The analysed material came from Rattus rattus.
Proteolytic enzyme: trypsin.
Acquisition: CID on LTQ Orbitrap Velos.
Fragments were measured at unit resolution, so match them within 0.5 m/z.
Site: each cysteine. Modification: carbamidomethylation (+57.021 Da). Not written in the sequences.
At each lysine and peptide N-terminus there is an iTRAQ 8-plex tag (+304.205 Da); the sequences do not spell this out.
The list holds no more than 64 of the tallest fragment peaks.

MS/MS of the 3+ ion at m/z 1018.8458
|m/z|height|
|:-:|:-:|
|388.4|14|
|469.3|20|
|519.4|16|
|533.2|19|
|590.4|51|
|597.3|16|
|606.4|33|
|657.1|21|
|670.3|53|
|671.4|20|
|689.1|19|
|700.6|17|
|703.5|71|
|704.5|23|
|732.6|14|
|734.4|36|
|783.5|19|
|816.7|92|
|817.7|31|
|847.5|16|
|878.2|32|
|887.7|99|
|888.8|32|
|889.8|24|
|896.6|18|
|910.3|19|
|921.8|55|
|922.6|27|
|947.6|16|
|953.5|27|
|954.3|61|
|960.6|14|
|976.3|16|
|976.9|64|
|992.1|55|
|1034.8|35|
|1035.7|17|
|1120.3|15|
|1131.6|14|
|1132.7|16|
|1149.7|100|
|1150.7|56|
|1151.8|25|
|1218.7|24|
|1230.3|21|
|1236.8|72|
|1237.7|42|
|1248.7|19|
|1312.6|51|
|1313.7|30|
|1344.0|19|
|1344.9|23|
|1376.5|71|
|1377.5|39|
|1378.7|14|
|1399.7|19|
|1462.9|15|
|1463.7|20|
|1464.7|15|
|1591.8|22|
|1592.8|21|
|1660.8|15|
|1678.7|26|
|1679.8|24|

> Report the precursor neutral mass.
By the relation M = (m/z − 1.00728) × 3, M is 3053.516 Da.

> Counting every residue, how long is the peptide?
24 residues.

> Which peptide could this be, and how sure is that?
TLALLAFDSPEESPFGDLLHM[Oxidation]M[Oxidation]QR
Probability correct: 0.99

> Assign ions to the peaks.
519.4 (b2+), 590.4 (b3+), 597.3 (y4+), 689.1 (y11++), 703.5 (b4+), 704.5 (b4+ 13C), 732.6 (y12++), 734.4 (y5+), 816.7 (b5+), 817.7 (b5+ 13C), 847.5 (y6+), 887.7 (b6+), 910.3 (y15++), 953.5 (y16++), 960.6 (y7+), 1034.8 (b7+), 1035.7 (b7+ 13C), 1120.3 (y19++), 1131.6 (b8-H2O+), 1132.7 (y9+), 1149.7 (b8+), 1150.7 (b8+ 13C), 1218.7 (b9-H2O+), 1236.8 (b9+), 1237.7 (b9+ 13C), 1376.5 (b22++ or y11+), 1462.9 (b11+), 1463.7 (y12+), 1464.7 (y12+ 13C), 1591.8 (b12+)

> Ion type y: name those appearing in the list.
y4, y5, y6, y7, y9, y11, y12, y15, y16 and y19.

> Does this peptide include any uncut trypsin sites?
No missed cleavages.

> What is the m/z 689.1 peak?
The ion y11++ gives the peak at m/z 689.1; it corresponds to the last 11 residues (PFGDLLHMMQR), charge 2+.